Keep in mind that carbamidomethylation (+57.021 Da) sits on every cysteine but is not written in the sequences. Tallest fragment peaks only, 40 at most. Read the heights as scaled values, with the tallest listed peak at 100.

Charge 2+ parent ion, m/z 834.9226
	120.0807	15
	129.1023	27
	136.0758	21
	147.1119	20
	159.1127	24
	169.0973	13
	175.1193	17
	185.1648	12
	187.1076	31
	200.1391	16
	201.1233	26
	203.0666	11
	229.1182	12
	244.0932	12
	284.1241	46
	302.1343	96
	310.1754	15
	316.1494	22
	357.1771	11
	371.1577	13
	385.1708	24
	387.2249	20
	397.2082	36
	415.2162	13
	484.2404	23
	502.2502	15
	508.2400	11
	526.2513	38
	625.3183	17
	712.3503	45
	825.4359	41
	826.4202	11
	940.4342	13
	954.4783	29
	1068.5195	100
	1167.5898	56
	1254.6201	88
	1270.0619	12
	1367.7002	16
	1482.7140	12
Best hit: VSDLSVNELSVESYK (prob. 0.99)
Mass error: +3.1 ppm; Explained intensity: 86%; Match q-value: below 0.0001; Residues the ladder does not order: V1-S2
Fragment assignments: y1 at 147.11; y2 at 310.18; y3 at 397.21; y4 at 526.25; y5 at 625.32; y6 at 712.35; y7 at 825.44; y8 at 954.48; y9 at 1068.52; y10 at 1167.59; y11 at 1254.62; y12 at 1367.70; b2 at 187.11; b3 at 302.13; b4 at 415.22; b5 at 502.25; y1-H2O at 129.10; y4-H2O at 508.24; b2-H2O at 169.10; b3-H2O at 284.12; b5-H2O at 484.24; a2 at 159.11; a4 at 387.22; internal LS at 201.12; internal SD at 203.07; internal DL at 229.12; internal NE at 244.09; internal SDL at 316.15; internal NEL at 357.18; immonium Y at 136.08

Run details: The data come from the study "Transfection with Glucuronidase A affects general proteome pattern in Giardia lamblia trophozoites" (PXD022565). Material from Giardia duodenalis assemblage B was analysed. The digesting enzyme was trypsin. How were the spectra acquired? On Q Exactive HF, using HCD.